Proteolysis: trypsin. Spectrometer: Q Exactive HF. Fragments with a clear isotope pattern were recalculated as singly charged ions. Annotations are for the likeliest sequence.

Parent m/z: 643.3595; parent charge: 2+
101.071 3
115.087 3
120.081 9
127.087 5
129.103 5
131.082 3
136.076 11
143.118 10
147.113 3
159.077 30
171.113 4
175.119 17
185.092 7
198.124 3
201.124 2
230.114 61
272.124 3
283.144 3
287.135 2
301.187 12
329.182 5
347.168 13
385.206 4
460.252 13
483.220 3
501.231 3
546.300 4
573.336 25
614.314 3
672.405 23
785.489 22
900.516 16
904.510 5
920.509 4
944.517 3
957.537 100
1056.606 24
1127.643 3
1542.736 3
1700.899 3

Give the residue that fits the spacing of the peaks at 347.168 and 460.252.
Gap 113.084: leucine or isoleucine (L/I), residue mass 113.084.

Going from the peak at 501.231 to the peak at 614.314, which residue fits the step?
Between the peaks lies a gap of 113.083, matching leucine or isoleucine (L/I), for which the residue mass is 113.084.

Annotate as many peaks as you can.
| m/z | ion |
|---|---|
| 131.082 | a2 |
| 143.118 | int AV-CO |
| 159.077 | b2 |
| 171.113 | int AV |
| 175.119 | y1 |
| 230.114 | b3 |
| 272.124 | int VGD |
| 301.187 | a4 |
| 329.182 | b4 |
| 347.168 | y3 |
| 385.206 | int VGDL |
| 460.252 | y4 |
| 483.220 | b6-H2O |
| 501.231 | b6 |
| 573.336 | y5 |
| 614.314 | b7 |
| 672.405 | y6 |
| 785.489 | y7 |
| 900.516 | y8 |
| 957.537 | y9 |
| 1056.606 | y10 |
| 1127.643 | y11 |

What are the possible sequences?
TGAVGDLVIIGDR - 99%

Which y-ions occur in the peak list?
y1, y3, y4, y5, y6, y7, y8, y9, y10 and y11.

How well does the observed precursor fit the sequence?
The error is +0.5 ppm, given a calculated m/z of 643.3592.

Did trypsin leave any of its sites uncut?
None present.

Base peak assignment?
It is y9 at m/z 957.537: the last 9 residues (GDLVIIGDR), charge 1+.